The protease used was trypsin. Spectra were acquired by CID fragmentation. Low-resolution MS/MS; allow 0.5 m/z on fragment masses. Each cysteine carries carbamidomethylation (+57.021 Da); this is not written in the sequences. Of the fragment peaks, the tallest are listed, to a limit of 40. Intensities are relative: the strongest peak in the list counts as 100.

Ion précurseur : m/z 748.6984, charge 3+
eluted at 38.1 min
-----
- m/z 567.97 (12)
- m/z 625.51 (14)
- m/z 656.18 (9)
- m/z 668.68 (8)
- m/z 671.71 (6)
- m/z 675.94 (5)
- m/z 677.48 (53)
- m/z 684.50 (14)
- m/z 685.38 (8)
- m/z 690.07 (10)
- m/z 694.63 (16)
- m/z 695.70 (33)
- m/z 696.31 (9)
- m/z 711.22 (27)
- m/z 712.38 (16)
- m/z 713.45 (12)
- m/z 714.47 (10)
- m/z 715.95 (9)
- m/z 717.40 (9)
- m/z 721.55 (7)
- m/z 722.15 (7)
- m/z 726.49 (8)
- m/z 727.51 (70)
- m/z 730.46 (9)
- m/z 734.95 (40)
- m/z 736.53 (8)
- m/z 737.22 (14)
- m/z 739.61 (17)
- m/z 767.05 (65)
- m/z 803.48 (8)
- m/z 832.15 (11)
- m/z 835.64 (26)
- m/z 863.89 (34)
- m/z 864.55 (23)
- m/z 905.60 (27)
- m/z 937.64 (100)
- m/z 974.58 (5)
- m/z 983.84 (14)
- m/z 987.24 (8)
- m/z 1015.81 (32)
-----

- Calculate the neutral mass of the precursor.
  A neutral mass of 2243.073 Da follows from (m/z − 1.00728) × 3.

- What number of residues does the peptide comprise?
  Its length is 21 residues.

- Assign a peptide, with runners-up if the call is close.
  LTGVFGHPVSDRENSM[Oxidation]TAGPR (almost certain)

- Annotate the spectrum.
  567.97 (y10^2+), 668.68 (y12^2+ +SD), 767.05 (y14^2+ +PV), 835.64 (y15^2+ +H), 863.89 (y16^2+ +G), 937.64 (y17^2+ +F), 1015.81 (y19^2+ +GV), 677.48 (y19^3+), 711.22 (y20^3+ +T), 717.40 (y7-H2O), 987.24 (y18^2+ or b19^2+)

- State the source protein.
  Catalase-like protein (katB, Q9L4S2), residues 8 to 28; it is shared, with other genes numbering 7.

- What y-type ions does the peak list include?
  y10, y12, y14, y15, y16, y17, y19 and y20.

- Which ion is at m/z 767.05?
  The ion at m/z 767.05 is y14^2+, corresponding to the last 14 residues (PVSDRENSMTAGPR), charge 2+.

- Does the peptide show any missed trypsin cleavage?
  Yes, 1; the enzyme did not cut after R12.